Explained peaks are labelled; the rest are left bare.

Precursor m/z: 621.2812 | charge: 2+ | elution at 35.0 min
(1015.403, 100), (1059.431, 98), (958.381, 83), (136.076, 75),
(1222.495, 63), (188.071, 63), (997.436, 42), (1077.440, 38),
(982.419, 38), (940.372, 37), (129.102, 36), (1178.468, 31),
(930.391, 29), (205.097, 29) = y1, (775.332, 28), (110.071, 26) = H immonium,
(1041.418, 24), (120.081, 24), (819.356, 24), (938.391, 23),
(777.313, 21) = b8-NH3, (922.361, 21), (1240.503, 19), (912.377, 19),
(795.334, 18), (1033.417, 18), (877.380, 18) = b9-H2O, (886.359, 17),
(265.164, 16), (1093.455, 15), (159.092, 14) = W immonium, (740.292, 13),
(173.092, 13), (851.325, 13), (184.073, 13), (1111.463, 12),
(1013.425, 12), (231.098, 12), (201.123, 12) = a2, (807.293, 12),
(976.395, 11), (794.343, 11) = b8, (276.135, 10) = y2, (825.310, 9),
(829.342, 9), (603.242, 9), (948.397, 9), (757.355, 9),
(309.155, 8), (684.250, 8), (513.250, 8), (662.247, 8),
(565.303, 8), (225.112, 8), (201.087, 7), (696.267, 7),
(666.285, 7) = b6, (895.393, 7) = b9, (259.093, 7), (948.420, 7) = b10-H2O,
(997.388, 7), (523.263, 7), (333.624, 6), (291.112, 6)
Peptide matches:
  VEQGHDGATAAW (90%)
Modifications: none | Molecular formula: C53H76N16O19 | Monoisotopic mass: 1240.5473 Da | Mass error: +0.5 ppm | Matched intensity: 11% | Bonds covered: 5 of 11 | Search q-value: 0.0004 | From protein: GPI ethanolamine phosphate transferase 2, catalytic subunit (PIGG, Q5H8A4)

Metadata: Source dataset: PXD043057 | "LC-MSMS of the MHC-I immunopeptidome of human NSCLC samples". Source organism: Homo sapiens. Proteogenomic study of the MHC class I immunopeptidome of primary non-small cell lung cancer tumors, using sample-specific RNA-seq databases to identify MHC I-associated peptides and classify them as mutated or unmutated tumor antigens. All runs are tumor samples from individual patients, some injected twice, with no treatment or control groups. Experimental condition: material: lung tumor tissue; clinical group: non-small cell lung carcinoma; extract: MHC class I immunoprecipitation (W6/32), eluted peptides. Enzyme: none (no digestion step). Data acquired on orbitrap.